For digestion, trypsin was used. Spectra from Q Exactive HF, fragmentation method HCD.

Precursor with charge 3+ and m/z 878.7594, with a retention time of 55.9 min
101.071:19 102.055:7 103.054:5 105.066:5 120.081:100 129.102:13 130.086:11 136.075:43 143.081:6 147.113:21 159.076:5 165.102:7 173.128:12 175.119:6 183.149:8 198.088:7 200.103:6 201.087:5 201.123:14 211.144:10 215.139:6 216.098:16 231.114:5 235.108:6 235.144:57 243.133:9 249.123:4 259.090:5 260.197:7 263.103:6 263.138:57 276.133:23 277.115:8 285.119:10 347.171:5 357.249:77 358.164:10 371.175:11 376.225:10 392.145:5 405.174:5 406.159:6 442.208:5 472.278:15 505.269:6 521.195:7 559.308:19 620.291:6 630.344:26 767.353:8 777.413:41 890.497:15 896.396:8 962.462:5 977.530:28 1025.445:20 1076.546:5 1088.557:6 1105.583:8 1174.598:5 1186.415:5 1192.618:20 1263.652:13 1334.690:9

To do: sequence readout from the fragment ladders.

Precursor (3+) at m/z 878.7594: neutral mass 2633.256 Da.

y ladder as read from the C-terminus, with water plus a proton (19.018) as the base:
y1 147.113: +128.095 = K
y2 260.197: +113.084 = L/I
y3 357.249: +97.052 = P
y4 472.278: +115.029 = D
y5 559.308: +87.030 = S
y6 630.344: +71.036 = A
y7 777.413: +147.069 = F
y8 890.497: +113.084 = L/I
y9 977.530: +87.033 = S
y10 1105.583: +128.053 = Q
y11 1192.618: +87.035 = S
y12 1263.652: +71.034 = A
y13 1334.690: +71.038 = A
Last y -> MH+ (whole peptide): 1299.57 = residues not identified by this step

The b series is read from the N-terminus and starts from a proton (1.007):
b2 263.138: +262.131 = a gap that may be V + Y (this step gives no order)
b3 376.225: +113.087 = L/I
b4 505.269: +129.044 = E
b5 620.291: +115.022 = D
b6 767.353: +147.062 = F
b7 896.396: +129.043 = E
b8 1025.445: +129.049 = E

The complement of y 1334.690 lies 275.14 from b 1025.445: a gap that may be F + Q, or K + M(+15.99) (this step gives no order)

Putting the steps together: <262.131>LEDFEE<275.14>AASQSLFASDPLK. This is not a full sequence. L is written for L/I.

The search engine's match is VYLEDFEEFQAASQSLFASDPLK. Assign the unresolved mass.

262.131: VY, 262.132 by calculation
275.14: FQ, 275.127 by calculation
Peptide mass: 2633.254 Da (calculated).

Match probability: 99%
Ions assigned: 147.11 -> y1, 260.20 -> y2, 357.25 -> y3, 472.28 -> y4, 559.31 -> y5, 630.34 -> y6, 777.41 -> y7, 890.50 -> y8, 977.53 -> y9, 1105.58 -> y10, 1192.62 -> y11, 1263.65 -> y12, 1334.69 -> y13, 263.14 -> b2, 376.23 -> b3, 505.27 -> b4, 620.29 -> b5, 767.35 -> b6, 896.40 -> b7, 1025.45 -> b8, 129.10 -> y1-H2O, 130.09 -> y1-NH3, 1088.56 -> y10-NH3, 1174.60 -> y11-H2O, 235.14 -> a2, 143.08 -> AA internal, 159.08 -> AS internal, 173.13 -> SL-CO internal, 183.15 -> PL-CO internal, 198.09 -> SQ-H2O internal, 200.10 -> QA internal, 201.12 -> SL internal, 211.14 -> PL internal, 215.14 -> LE-CO internal, 216.10 -> SQ internal, 235.11 -> DF-CO internal, 243.13 -> LE internal, 259.09 -> EE internal, 263.10 -> DF internal, 276.13 -> FQ internal, 347.17 -> FQA internal, 392.15 -> EDF internal, 405.17 -> EFQ internal, 406.16 -> FEE internal, 101.07 -> Imm-Q, 102.06 -> Imm-E, 120.08 -> Imm-F, 136.08 -> Imm-Y